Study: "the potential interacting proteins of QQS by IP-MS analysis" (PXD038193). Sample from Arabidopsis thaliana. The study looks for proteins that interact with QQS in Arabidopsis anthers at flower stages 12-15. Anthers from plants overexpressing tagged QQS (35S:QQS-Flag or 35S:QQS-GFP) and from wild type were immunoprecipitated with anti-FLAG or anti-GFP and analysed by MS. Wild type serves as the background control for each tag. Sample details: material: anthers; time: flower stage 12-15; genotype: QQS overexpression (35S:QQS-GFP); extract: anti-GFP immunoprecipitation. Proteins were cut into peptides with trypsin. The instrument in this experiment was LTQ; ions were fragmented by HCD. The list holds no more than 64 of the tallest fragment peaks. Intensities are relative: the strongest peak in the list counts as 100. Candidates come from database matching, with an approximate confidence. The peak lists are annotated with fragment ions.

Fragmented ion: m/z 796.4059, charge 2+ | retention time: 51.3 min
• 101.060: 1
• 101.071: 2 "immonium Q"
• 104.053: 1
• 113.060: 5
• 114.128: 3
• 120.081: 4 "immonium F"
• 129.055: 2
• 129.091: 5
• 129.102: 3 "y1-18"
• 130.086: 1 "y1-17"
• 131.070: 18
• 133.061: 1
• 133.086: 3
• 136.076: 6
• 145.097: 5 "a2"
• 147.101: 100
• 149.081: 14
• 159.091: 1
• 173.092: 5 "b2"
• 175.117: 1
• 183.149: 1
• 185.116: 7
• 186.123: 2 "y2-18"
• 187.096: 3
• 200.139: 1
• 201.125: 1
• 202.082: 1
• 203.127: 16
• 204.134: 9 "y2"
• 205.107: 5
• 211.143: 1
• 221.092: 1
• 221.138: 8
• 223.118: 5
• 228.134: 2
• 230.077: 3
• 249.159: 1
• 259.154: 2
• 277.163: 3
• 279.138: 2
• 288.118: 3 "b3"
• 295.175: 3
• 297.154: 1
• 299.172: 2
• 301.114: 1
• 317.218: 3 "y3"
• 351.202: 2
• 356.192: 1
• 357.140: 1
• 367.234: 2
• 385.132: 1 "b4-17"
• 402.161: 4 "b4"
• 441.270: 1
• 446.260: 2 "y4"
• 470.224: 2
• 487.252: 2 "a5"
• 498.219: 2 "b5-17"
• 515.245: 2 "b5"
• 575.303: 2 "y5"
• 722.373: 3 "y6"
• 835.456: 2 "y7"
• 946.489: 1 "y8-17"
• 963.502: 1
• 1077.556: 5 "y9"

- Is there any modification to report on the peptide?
  No modifications to list.

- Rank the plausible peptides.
  TADNINQLFEEIGK
Assignment confidence: 0.99
Competing matches: n/a

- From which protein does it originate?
  Ras-related protein RABF1 (RABF1, Q9CB01), residues 180 to 193; the same sequence is also encoded elsewhere (other genes: 4).